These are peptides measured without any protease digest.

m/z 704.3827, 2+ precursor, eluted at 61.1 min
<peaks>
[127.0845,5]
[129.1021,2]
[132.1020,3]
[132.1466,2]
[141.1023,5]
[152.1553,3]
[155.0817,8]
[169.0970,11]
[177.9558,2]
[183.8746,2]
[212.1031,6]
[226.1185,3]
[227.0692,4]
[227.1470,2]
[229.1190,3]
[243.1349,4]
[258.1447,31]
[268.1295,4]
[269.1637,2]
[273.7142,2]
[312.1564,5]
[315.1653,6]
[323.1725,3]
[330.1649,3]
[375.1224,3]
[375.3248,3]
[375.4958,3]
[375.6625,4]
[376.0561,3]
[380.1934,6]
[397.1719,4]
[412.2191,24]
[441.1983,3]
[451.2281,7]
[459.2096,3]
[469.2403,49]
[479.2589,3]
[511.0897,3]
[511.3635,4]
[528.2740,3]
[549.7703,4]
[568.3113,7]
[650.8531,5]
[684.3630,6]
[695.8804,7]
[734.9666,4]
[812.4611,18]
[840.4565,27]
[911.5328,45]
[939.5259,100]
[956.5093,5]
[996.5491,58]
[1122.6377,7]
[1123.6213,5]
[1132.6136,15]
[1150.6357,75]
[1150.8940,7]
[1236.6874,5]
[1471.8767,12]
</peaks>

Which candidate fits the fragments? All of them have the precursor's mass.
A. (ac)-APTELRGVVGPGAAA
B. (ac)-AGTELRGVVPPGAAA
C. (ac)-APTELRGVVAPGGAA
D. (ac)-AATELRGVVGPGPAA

Candidate D. The matched b and y ions number 2 for A, 0 for B, 2 for C and 12 for D.

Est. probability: 99%
Assignments: [(939.5259, "b9"), (1150.6357, "b12"), (996.5491, "b10"), (469.2403, "y6"), (911.5328, "a9"), (258.1447, "y3"), (840.4565, "b8"), (412.2191, "y5"), (812.4611, "a8"), (1132.6136, "b12-18"), (169.0970, "internal-PA"), (155.0817, "internal-GP"), (695.8804, "precursor-17(2+)"), (1122.6377, "y12"), (568.3113, "y7"), (212.1031, "internal-GPG"), (684.3630, "b6"), (315.1653, "y4"), (650.8531, "b14-18(2+)"), (141.1023, "internal-PA-28"), (243.1349, "internal-EL"), (397.1719, "b4-18"), (268.1295, "b3-18"), (323.1725, "internal-PGPA"), (528.2740, "b5"), (226.1185, "internal-GPA")]